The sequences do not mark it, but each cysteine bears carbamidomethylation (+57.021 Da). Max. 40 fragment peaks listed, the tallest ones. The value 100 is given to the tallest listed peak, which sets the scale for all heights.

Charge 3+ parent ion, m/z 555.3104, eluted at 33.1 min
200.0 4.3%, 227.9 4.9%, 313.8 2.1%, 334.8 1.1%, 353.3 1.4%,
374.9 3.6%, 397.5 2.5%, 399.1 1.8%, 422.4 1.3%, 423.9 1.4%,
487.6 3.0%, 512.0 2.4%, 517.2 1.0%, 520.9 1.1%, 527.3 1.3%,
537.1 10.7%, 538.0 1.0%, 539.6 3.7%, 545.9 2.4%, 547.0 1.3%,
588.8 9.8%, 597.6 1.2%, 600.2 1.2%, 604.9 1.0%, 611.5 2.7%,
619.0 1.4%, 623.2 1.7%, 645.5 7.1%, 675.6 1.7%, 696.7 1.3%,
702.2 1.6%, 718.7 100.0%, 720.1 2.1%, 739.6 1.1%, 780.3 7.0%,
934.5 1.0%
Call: NIFIPGKGDVIEYAK
Probability correct: 90%
Mods: none | Calculated monoisotopic mass: 1662.8981 Da | Precursor error: +6.8 ppm | Explained intensity: 65% | Cleavages seen: 3 of 14 | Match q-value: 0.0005 | Protein: Ribonuclease J (rnj, A0A2T5IRE2) | Organism: Trichococcus patagoniensis | Precursor neutral mass: 1662.909 Da | Order not shown by the fragments: N1-I2, P5-K15
Annotation:
588.8,y11 2+
645.5,y12 2+
718.7,y13 2+
227.9,b2
374.9,b3

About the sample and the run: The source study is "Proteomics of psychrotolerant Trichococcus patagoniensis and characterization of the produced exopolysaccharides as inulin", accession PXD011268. Species: Trichococcus patagoniensis. Sample details: strain: DSM 18806T; material: cells; treatment: growth at 30 °C; extract: French press lysate, in-gel tryptic digest; fraction: gel slice a. Digestion was done with trypsin. The instrument was LTQ Orbitrap, and the fragmentation method was CID. Fragments were measured at unit resolution, so match them within 0.5 m/z.